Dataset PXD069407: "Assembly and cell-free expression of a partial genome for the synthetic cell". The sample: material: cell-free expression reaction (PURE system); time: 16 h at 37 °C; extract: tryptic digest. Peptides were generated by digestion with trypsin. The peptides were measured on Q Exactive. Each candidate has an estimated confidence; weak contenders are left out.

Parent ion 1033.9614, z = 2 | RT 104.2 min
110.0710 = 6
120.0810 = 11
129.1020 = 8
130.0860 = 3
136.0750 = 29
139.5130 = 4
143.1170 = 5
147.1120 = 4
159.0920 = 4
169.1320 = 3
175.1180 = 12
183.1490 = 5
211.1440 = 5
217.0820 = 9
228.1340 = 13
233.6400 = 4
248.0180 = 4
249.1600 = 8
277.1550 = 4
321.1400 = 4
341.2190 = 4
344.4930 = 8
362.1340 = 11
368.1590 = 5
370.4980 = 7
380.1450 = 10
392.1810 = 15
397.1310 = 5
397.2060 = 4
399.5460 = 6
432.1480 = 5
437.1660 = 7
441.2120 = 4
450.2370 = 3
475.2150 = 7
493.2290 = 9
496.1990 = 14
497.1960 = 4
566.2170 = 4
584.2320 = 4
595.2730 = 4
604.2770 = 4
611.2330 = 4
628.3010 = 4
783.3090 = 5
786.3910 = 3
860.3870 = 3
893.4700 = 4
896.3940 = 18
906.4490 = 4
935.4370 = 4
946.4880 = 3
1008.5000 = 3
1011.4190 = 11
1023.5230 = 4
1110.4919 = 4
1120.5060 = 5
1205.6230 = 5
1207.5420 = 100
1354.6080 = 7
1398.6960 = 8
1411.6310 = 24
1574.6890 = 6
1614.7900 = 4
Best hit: LYDTYGFPVDLTADVC(cys)R
Conf.: 90%
Alternative assignments: -
Modified residues: cysteinylation on C16; Chemical formula: C91H135N21O30S2; Error: -2.1 ppm; Protein match: Alanine--tRNA ligase (alaS, Q8X3W8)
Matched peaks:
- imm(F), 120.08
- imm(Y), 136.08
- y1, 175.12
- int DT, 217.08
- a2, 249.16
- b2, 277.16
- int YDT-H2O, 362.13
- int YGF, 368.16
- int YDT, 380.15
- b3, 392.18
- y2, 397.13
- int DTYG, 437.17
- b4-H2O, 475.22
- b4, 493.23
- y3, 496.20
- y10-H2O^2, 595.27
- y10^2, 604.28
- y4, 611.23
- y6, 783.31
- b7, 860.39
- y7, 896.39
- y8, 1011.42
- y9, 1110.49
- y10, 1207.54
- y11, 1354.61
- y12, 1411.63
- y13, 1574.69